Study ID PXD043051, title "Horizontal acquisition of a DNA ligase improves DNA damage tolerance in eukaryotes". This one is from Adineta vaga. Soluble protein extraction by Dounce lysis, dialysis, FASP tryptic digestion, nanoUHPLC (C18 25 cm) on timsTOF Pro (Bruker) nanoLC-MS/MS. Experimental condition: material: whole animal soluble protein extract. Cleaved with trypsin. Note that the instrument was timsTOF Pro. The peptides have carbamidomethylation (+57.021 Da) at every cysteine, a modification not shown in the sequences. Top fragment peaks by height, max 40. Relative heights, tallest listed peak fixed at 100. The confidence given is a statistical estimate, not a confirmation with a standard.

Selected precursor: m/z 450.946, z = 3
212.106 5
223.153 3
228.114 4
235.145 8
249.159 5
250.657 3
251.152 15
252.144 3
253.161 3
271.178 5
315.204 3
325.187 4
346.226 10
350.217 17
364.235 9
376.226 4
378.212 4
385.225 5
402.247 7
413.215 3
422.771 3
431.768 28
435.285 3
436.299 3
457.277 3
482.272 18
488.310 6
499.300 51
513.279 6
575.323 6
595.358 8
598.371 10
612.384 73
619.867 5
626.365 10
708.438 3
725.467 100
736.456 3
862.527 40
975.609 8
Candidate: LYVIHLLPNLR
Confidence: 99%
Modifications: none | Matched intensity: 83% | Cleavages seen: 6 of 10 | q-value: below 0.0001
What each peak is:
249.16 a2
251.15 int IH
271.18 y2-NH3
325.19 int LPN
350.22 int VIH
364.24 int IHL
376.23 b3
402.25 y3
431.77 y7 2+
482.27 y4-NH3
488.31 y8 2+
499.30 y4
595.36 y5-NH3
598.37 a5
612.38 y5
626.37 b5
708.44 y6-NH3
725.47 y6
862.53 y7
975.61 y8